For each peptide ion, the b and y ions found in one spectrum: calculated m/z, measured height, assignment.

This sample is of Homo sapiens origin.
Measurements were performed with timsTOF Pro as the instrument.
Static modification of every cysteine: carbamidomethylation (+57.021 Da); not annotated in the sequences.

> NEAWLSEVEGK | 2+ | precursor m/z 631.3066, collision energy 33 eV
mz 244.093 abund 68 = b2
mz 315.130 abund 56 = b3
mz 333.177 abund 59 = y3
mz 432.245 abund 100 = y4
mz 501.209 abund 47 = b4
mz 561.288 abund 27 = y5
mz 648.320 abund 69 = y6
mz 761.404 abund 97 = y7
mz 947.483 abund 57 = y8
mz 1018.520 abund 73 = y9

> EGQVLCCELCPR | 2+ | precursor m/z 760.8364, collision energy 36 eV
mz 272.172 abund 57 = y2
mz 315.130 abund 80 = b3
mz 432.202 abund 47 = y3
mz 527.282 abund 54 = b5
mz 545.286 abund 71 = y4
mz 687.313 abund 44 = b6
mz 834.360 abund 100 = y6
mz 994.390 abund 76 = y7
mz 1089.470 abund 16 = b9
mz 1107.474 abund 61 = y8
mz 1206.543 abund 26 = y9

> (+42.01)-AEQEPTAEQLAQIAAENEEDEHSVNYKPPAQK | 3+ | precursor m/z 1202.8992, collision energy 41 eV
mz 243.098 abund 34 = b2
mz 371.156 abund 43 = b3
mz 500.199 abund 49 = b4
mz 540.314 abund 43 = y5
mz 668.409 abund 49 = y6
mz 898.379 abund 35 = b8
mz 942.940 abund 60 = y16++
mz 1042.980 abund 35 = y18++
mz 1078.498 abund 47 = y19++
mz 1135.040 abund 100 = y20++
mz 1234.588 abund 43 = y22++
mz 1451.701 abund 17 = b13
mz 1554.249 abund 39 = y28++

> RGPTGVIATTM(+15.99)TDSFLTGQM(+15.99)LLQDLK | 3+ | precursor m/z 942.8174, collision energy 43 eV
mz 260.197 abund 24 = y2
mz 375.224 abund 66 = y3
mz 412.230 abund 29 = b4
mz 469.252 abund 22 = b5
mz 502.776 abund 36 = y8++
mz 503.282 abund 97 = y4
mz 568.320 abund 16 = b6
mz 581.810 abund 29 = y10++
mz 601.814 abund 38 = b12++
mz 616.366 abund 40 = y5
mz 638.352 abund 60 = y11++
mz 659.327 abund 36 = b13++
mz 681.404 abund 55 = b7
mz 702.843 abund 78 = b14++
mz 711.887 abund 18 = y12++
mz 729.451 abund 100 = y6
mz 752.441 abund 41 = b8
mz 755.403 abund 45 = y13++
mz 776.377 abund 36 = b15++
mz 853.489 abund 30 = b9
mz 876.486 abund 43 = y7
mz 883.443 abund 10 = b17++
mz 954.537 abund 30 = b10
mz 1004.544 abund 28 = y8
mz 1038.005 abund 24 = y18++
mz 1049.501 abund 32 = b20++
mz 1061.566 abund 29 = y9
mz 1101.572 abund 56 = b11
mz 1106.043 abund 19 = b21++
mz 1162.585 abund 23 = b22++
mz 1162.614 abund 41 = y10
mz 1179.600 abund 9 = y21++
mz 1202.620 abund 37 = b12
mz 1226.614 abund 9 = b23++
mz 1275.698 abund 7 = y11
mz 1284.128 abund 34 = b24++
mz 1404.679 abund 8 = b14
mz 1551.747 abund 7 = b15